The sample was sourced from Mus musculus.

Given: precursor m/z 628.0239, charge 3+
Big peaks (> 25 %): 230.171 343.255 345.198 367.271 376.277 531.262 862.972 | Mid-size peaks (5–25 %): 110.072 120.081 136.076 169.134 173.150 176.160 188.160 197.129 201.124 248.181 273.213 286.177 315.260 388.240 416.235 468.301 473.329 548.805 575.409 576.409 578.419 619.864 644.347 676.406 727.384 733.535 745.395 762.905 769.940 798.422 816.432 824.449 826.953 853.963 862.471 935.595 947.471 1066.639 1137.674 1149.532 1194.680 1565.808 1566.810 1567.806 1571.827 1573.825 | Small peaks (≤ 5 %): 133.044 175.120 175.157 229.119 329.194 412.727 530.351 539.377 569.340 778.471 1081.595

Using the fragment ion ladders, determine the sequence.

The precursor is at m/z 628.0239, its charge is 3+, and its neutral mass is 1881.050 Da.

Reading the y ions from the C-terminus, with water plus a proton (19.018) as the start:
y1 376.277: +357.259 = K(+229.16)
y2 733.535: +357.258 = K(+229.16)
y4 935.595: +202.060 = a mass that would fit A + M, or D + S
y5 1066.639: +131.044 = M
y6 1137.674: +71.035 = A
Mass difference, last y ion to MH+: 744.38 = an unassigned stretch

b series, N-terminal residue first, counted from a proton (1.007):
b1 345.198: +344.191 = D with the terminal +229.16
b2 416.235: +71.037 = A
b3 531.262: +115.027 = maybe D
b4 644.347: +113.085 = L/I
b5 745.395: +101.048 = T
b6 816.432: +71.037 = A
b7 947.471: +131.039 = M
b9 1149.532: +202.061 = a mass that would fit A + M, or D + S
How far from the last b ion to MH+ minus water? 714.51 = maybe K(+229.16) + K(+229.16)

Sequence with mass gaps: (+229.16)-DA(115.027 Da)LTAM(202.061 Da)K(+229.16)K(+229.16). Mass does not tell L from I, so L stands for either.

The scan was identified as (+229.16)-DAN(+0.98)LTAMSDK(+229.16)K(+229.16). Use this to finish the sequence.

115.027 Da is N(+0.98), whose residues add up to 115.027.
202.061 Da is SD, whose residues add up to 202.059.
Peptide mass: 1881.049 Da (calculated).

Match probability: 99%
Marked peaks: cleaved tag = 230.171, internal LTA = 286.177, b1 = 345.198, y2 2+ = 367.271, y1 = 376.277, a2 = 388.240, b2 = 416.235, y4 2+ = 468.301, b3 = 531.262, y6 2+ = 569.340, y7 2+ = 619.864, b4 = 644.347, y8 2+ = 676.406, b5-H2O = 727.384, y2 = 733.535, b5 = 745.395, b6-H2O = 798.422, b6 = 816.432, y4 = 935.595, b7 = 947.471, y5 = 1066.639, y6 = 1137.674, b9 = 1149.532